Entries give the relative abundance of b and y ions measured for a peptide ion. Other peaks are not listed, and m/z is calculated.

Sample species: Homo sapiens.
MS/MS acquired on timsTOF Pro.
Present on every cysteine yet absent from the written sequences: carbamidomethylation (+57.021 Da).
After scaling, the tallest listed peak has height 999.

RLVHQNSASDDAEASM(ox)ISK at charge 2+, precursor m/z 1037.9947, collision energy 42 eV
- 347.229/999 y3
- 494.264/278 y4
- 652.333/329 y6
- 852.413/607 y8
- 1108.549/632 b10

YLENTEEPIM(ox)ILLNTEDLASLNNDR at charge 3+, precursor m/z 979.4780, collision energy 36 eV
- 290.146/556 y2
- 404.189/773 y3
- 406.197/618 b3
- 518.232/679 y4
- 520.240/494 b4
- 621.288/711 b5
- 631.316/299 y5
- 681.318/906 y12^2+
- 718.348/587 y6
- 737.860/793 y13^2+
- 750.330/360 b6
- 789.385/906 y7
- 879.373/649 b7
- 902.469/103 y8
- 924.462/999 y16^2+
- 976.426/721 b8
- 1017.496/505 y9
- 1029.530/752 y18^2+
- 1089.510/258 b9
- 1094.052/659 y19^2+
- 1146.539/618 y10
- 1158.573/628 y20^2+
- 1236.545/453 b10
- 1247.586/598 y11
- 1349.629/525 b11
- 1361.629/247 y12
- 1462.713/463 b12
- 1474.713/113 y13

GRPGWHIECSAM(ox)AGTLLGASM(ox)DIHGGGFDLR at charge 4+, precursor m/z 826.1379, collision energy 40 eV
- 288.203/264 y2
- 346.175/509 b6^2+
- 429.714/999 y8^2+
- 467.238/509 b8^2+
- 547.253/462 b9^2+
- 554.283/405 b5
- 617.288/471 y11^2+
- 721.363/368 y7
- 724.833/613 y14^2+
- 735.324/226 b13^2+
- 763.835/471 b14^2+
- 781.375/641 y15^2+
- 837.917/273 y16^2+
- 858.422/330 y8
- 1251.569/311 b11

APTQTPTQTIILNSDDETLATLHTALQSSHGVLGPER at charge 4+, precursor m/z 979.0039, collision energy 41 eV
- 398.203/88 b4
- 401.214/280 y3
- 432.738/745 y8^2+
- 458.236/850 y4
- 499.251/911 b5
- 571.320/412 y5
- 596.304/701 b6
- 670.388/386 y6
- 697.352/184 b7
- 727.410/543 y7
- 794.913/456 y15^2+
- 825.410/228 b8
- 851.455/473 y16^2+
- 864.469/201 y8
- 901.979/491 y17^2+
- 926.458/193 b9
- 937.498/543 y18^2+
- 994.040/999 y19^2+
- 1039.542/298 b10
- 1044.563/657 y20^2+
- 1109.085/342 y21^2+
- 1152.626/307 b11
- 1166.598/333 y22^2+
- 1224.112/534 y23^2+
- 1265.710/114 b12
- 1267.628/683 y24^2+
- 1324.649/500 y25^2+
- 1381.191/96 y26^2+
- 1438.238/473 b27^2+

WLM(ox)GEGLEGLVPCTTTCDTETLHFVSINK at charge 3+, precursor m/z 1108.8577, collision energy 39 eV
- 261.156/235 y2
- 374.240/235 y3
- 447.206/510 b3
- 461.272/255 y4
- 504.228/591 b4
- 560.340/907 y5
- 633.270/662 b5
- 644.848/703 y11^2+
- 690.292/479 b6
- 707.409/398 y6
- 782.377/714 y13^2+
- 803.376/214 b7
- 844.468/357 y7
- 883.425/510 y15^2+
- 932.418/683 b8
- 989.440/255 b9
- 1058.599/112 y9
- 1062.490/785 y18^2+
- 1102.524/285 b10
- 1112.025/245 y19^2+
- 1168.567/560 y20^2+
- 1197.077/530 y21^2+
- 1201.592/999 b11
- 1261.599/693 y22^2+
- 1318.141/214 y23^2+
- 1346.651/122 y24^2+
- 1383.116/571 b24^2+

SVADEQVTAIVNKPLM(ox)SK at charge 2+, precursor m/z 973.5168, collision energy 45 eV
- 373.172/539 b4
- 381.180/999 y3
- 494.264/290 y4
- 502.214/799 b5
- 591.317/569 y5
- 630.273/809 b6
- 719.412/120 y6
- 729.341/739 b7
- 830.389/430 b8
- 833.455/480 y7
- 901.426/250 b9
- 932.523/350 y8
- 1045.607/260 y9
- 1113.579/519 b11
- 1116.645/609 y10
- 1217.692/579 y11

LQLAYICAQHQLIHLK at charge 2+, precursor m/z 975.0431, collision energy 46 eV
- 242.150/410 b2
- 260.197/389 y2
- 355.234/831 b3
- 397.256/999 y3
- 426.271/862 b4
- 510.340/431 y4
- 589.334/273 b5
- 623.424/484 y5
- 702.419/515 b6
- 751.482/116 y6
- 888.541/852 y7
- 933.486/662 b8
- 1016.600/105 y8
- 1087.637/410 y9
- 1198.604/105 b10
- 1247.668/515 y10
- 1360.752/210 y11
- 1523.815/105 y12

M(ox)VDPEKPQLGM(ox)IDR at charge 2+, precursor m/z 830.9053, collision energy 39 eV
- 362.138/831 b3
- 459.191/433 b4
- 588.233/265 b5
- 607.287/313 y5
- 716.328/662 b6
- 720.371/999 y6
- 813.381/795 b7
- 945.482/614 y8
- 1073.577/253 y9
- 1111.545/301 b10
- 1202.620/397 y10
- 1299.673/554 y11

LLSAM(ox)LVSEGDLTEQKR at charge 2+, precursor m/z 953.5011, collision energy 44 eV
- 227.175/715 b2
- 303.214/379 y2
- 314.207/656 b3
- 385.245/598 b4
- 431.272/328 y3
- 532.280/999 b5
- 560.315/489 y4
- 645.364/693 b6
- 661.363/583 y5
- 744.432/357 b7
- 774.447/627 y6
- 831.464/299 b8
- 889.474/335 y7
- 946.495/314 y8
- 960.507/197 b9
- 1075.538/445 y9
- 1132.555/306 b11
- 1162.570/510 y10
- 1261.638/284 y11
- 1374.722/190 y12

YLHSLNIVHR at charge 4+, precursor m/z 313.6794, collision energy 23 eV
- 312.178/999 y2
- 411.246/869 y3
- 421.232/726 b7^2+
- 524.330/843 y4
- 614.330/558 b5
- 638.373/143 y5
- 728.373/130 b6
- 751.457/661 y6
- 838.489/324 y7

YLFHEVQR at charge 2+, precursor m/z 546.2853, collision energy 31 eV
- 277.155/219 b2
- 303.178/252 y2
- 402.246/247 y3
- 531.289/999 y4
- 668.347/509 y5
- 690.325/261 b5
- 789.393/266 b6
- 815.416/355 y6
- 928.500/168 y7

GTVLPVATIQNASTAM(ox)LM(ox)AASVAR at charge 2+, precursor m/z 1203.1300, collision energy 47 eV
- 432.257/703 y4
- 721.366/426 y7
- 739.435/999 b8
- 980.578/703 b10
- 981.486/684 y9
- 1240.602/240 y12
- 1311.640/888 y13

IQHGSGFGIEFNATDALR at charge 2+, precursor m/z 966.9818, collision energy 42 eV
- 359.240/391 y3
- 379.209/433 b3
- 436.230/999 b4
- 474.267/242 y4
- 523.262/314 b5
- 575.315/165 y5
- 580.284/118 b6
- 646.352/155 y6
- 727.352/391 b7
- 760.395/247 y7
- 784.374/263 b8
- 897.458/319 b9
- 907.463/62 y8
- 1026.500/278 b10
- 1036.506/185 y9
- 1149.590/314 y10
- 1173.569/283 b11
- 1206.611/180 y11
- 1410.701/113 y13
- 1554.755/180 y15
- 1574.723/160 b15

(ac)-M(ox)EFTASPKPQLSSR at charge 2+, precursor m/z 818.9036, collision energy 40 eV
- 262.151/164 y2
- 319.096/296 b2
- 349.183/309 y3
- 462.267/164 y4
- 466.164/388 b3
- 567.212/999 b4
- 590.326/138 y5
- 638.249/329 b5
- 687.378/421 y6
- 725.281/164 b6
- 815.473/191 y7
- 912.526/880 y8
- 999.558/572 y9
- 1070.595/342 y10
- 1171.643/309 y11
- 1318.711/158 y12
- 1447.754/138 y13